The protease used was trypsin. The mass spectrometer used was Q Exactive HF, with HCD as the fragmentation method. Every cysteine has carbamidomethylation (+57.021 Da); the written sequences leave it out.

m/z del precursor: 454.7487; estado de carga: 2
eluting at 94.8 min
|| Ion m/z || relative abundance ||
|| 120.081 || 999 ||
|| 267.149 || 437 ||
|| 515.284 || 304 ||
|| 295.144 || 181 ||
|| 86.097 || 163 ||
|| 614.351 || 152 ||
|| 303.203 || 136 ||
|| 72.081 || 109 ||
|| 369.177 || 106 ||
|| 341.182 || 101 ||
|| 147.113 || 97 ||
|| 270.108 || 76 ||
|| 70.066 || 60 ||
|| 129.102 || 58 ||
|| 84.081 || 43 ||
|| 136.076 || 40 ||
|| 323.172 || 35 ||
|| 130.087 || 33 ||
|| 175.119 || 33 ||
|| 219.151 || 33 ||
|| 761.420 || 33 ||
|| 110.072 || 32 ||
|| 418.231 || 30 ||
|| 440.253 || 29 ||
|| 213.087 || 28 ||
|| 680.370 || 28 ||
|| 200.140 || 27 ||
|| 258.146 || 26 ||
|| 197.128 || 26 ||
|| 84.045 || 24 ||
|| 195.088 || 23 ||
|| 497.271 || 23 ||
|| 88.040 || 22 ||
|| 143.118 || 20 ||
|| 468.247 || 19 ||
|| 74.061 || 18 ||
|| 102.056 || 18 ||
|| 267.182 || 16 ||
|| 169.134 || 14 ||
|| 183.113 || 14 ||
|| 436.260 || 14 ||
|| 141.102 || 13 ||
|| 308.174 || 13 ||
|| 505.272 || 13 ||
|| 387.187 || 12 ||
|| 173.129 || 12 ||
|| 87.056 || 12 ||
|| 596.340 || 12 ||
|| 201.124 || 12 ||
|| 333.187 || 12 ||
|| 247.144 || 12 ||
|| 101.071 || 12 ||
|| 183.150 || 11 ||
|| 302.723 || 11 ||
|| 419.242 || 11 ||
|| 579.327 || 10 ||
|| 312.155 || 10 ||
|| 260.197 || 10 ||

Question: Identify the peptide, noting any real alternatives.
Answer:
* FFVPDGVK - 0.99

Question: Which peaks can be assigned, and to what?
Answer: 120.08 immonium F, 267.15 a2, 515.28 y5, 295.14 b2, 614.35 y6, 303.20 y3, 72.08 immonium V, 369.18 int VPDG, 147.11 y1, 270.11 int PDG, 70.07 immonium P, 129.10 y1-18, 84.08 immonium K-17, 130.09 y1-17, 219.15 int FV-28, 761.42 y7, 418.23 y4, 213.09 int PD, 258.15 y5^2+, 197.13 int VP, 497.27 y5-18, 88.04 immonium D, 169.13 int VP-28, 596.34 y6-18, 247.14 int FV, 312.16 int VPD

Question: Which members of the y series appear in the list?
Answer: y1, y3, y4, y5, y6 and y7.

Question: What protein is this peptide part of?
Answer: CUB-like domain-containing protein (CELE_F53C11.1, Q93765, Caenorhabditis elegans), residues 251 to 258.